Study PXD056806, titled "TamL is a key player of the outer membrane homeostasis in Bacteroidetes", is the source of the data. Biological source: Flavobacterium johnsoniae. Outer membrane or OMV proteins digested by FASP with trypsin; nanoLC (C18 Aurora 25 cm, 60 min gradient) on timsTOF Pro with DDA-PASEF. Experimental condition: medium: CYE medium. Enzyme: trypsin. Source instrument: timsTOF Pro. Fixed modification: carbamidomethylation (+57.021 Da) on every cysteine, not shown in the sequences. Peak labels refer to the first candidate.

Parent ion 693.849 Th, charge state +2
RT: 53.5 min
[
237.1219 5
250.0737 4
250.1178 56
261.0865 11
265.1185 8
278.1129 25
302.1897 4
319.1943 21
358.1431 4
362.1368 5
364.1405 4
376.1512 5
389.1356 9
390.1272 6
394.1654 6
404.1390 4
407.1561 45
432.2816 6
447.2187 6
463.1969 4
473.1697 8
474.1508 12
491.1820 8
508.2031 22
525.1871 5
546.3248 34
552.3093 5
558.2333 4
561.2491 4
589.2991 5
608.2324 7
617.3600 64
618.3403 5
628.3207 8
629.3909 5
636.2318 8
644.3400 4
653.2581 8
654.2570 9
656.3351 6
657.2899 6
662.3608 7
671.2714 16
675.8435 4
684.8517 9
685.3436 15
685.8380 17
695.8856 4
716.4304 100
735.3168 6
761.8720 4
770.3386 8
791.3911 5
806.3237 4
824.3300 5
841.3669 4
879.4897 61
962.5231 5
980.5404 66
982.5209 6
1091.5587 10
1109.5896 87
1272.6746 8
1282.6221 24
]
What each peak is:
319.1943  y3 +TAK
432.2816  y4 +I
546.3248  y5 +N
617.3600  y6 +A
716.4304  y7 +V
879.4897  y8 +Y
980.5404  y9 +T
1109.5896  y10 +E
278.1129  b2 +NY
407.1561  b3 +E
508.2031  b4 +T
671.2714  b5 +Y
770.3386  b6 +V
841.3669  b7 +A
962.5231  y9-18
1091.5587  y10-18
628.3207  y11-17(2+)
261.0865  b2-17
390.1272  b3-17
491.1820  b4-17
653.2581  b5-18
250.1178  a2
684.8517  parent-18(2+)
685.3436  parent-17(2+)
237.1219  internal-TY-28
265.1185  internal-TY
Best match: NYETYVANITAK
Estimated confidence: 0.99
Elemental formula: C62H95N15O21 | Calculated monoisotopic mass: 1385.6827 Da | Measured neutral mass: 1385.683 Da | Residues the ladder does not order: N1-Y2, T10-K12